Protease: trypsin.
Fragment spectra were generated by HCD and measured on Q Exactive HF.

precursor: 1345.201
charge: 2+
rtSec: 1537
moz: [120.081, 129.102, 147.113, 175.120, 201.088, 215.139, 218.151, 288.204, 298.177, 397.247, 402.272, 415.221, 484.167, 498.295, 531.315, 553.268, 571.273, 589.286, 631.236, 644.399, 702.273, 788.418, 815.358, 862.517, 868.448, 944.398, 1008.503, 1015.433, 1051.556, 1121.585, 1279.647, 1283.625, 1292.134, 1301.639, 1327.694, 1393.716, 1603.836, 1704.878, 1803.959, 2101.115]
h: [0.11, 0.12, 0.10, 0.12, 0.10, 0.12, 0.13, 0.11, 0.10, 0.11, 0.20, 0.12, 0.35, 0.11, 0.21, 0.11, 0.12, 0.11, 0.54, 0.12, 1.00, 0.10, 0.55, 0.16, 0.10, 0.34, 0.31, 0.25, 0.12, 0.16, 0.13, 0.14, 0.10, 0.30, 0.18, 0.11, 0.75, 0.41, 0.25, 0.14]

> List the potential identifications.
TLAESSPSIVTPLNSAIGYEEAAAVAK
Confidence: high
Close rivals: none in contention

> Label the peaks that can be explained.
y1-H2O at 129.102 | y1 at 147.113 | b2 at 215.139 | y2 at 218.151 | int(PSI) at 298.177 | int(PSIV) at 397.247 | b4 at 415.221 | int(PSIVT) at 498.295 | b6-H2O at 571.273 | b6 at 589.286 | y8 at 788.418 | b9-H2O at 868.448 | y10 at 1008.503 | y11 at 1121.585 | y13 at 1279.647 | y14 at 1393.716 | y16 at 1603.836 | y17 at 1704.878 | y18 at 1803.959 | y21 at 2101.115

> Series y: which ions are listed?
y1, y2, y8, y10, y11, y13, y14, y16, y17, y18 and y21.

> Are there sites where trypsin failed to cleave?
The peptide contains none.

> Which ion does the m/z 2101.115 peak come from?
m/z 2101.115 is labelled y21, which refers to the last 21 residues (PSIVTPLNSAIGYEEAAAVAK), charge 1+.